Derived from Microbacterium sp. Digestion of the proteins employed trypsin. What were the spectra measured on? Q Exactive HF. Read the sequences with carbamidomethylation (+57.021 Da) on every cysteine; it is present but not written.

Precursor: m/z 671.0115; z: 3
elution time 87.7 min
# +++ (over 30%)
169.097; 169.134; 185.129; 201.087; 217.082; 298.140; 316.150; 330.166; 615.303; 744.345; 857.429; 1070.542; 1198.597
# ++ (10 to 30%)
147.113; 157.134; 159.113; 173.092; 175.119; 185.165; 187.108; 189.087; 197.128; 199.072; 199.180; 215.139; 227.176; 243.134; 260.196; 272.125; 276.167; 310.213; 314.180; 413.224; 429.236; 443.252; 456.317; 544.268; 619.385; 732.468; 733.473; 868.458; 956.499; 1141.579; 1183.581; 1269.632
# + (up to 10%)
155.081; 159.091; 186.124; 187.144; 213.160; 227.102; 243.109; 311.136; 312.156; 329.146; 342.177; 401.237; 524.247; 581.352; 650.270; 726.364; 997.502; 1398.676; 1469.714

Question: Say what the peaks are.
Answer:
y1 175.12
y2 276.17
y3 413.22
y4 544.27
y5 615.30
y6 744.35
y7 857.43
y8 956.50
y9 1070.54
y10 1141.58
y11 1198.60
y12 1269.63
y13 1398.68
y14 1469.71
b2 187.11
b3 316.15
b4 429.24
b2-H2O 169.10
b3-H2O 298.14
a2 159.11
a4 401.24
internal-IA-CO 157.13
internal-AE-CO 173.09
internal-IA 185.13
internal-VI-CO 185.17
internal-SE-CO 189.09
internal-SE-H2O 199.07
internal-LI-CO 199.18
internal-AE 201.09
internal-VI 213.16
internal-EL-CO 215.14
internal-SE 217.08
internal-LI 227.18
internal-GAN 243.11
internal-EL 243.13
internal-AEA 272.13
internal-SEL-H2O 312.16
internal-AEAG 329.15
internal-SEL 330.17
internal-GANV 342.18
internal-SELI 443.25

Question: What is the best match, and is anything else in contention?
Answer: VSELIAEAGANVIEAMHTR
Confidence in the match: 99%
Alternatives: n/a

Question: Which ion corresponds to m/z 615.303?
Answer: m/z 615.303, ion y5, the last 5 residues (AMHTR), charge 1+.

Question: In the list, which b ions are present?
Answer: b2, b3 and b4.

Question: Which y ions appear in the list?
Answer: y1, y2, y3, y4, y5, y6, y7, y8, y9, y10, y11, y12, y13 and y14.